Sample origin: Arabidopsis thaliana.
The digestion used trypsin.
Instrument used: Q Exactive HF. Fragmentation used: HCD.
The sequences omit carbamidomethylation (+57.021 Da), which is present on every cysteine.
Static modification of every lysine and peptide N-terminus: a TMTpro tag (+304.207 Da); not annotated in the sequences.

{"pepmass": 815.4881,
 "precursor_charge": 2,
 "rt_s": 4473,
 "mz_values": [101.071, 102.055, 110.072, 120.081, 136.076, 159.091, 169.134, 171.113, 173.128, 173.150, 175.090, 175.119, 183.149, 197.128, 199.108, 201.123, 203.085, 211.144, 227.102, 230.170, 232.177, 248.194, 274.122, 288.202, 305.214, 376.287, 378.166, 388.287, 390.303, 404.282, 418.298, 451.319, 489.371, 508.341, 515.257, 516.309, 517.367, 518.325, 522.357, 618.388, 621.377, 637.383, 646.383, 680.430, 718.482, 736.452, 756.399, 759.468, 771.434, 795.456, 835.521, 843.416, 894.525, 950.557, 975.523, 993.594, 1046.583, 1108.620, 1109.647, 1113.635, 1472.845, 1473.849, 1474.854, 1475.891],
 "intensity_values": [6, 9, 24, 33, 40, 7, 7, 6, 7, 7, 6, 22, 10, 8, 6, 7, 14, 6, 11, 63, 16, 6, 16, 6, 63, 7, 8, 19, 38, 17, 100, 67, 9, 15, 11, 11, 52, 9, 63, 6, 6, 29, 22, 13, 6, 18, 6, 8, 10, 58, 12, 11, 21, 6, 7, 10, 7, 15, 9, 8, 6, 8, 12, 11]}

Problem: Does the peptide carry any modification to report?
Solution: No, none.

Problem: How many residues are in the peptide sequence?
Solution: Residues: 9.

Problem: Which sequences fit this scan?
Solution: LVYDVVDAK (confident)

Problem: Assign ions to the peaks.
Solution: 136.076 -> imm. Y | 305.214 -> cleaved tag | 378.166 -> VYD internal | 390.303 -> a1 | 418.298 -> b1 | 451.319 -> y1 | 489.371 -> a2 | 517.367 -> b2 | 522.357 -> y2 | 637.383 -> y3 | 680.430 -> b3 | 736.452 -> y4 | 795.456 -> b4 | 835.521 -> y5 | 894.525 -> b5 | 993.594 -> b6 | 1108.620 -> b7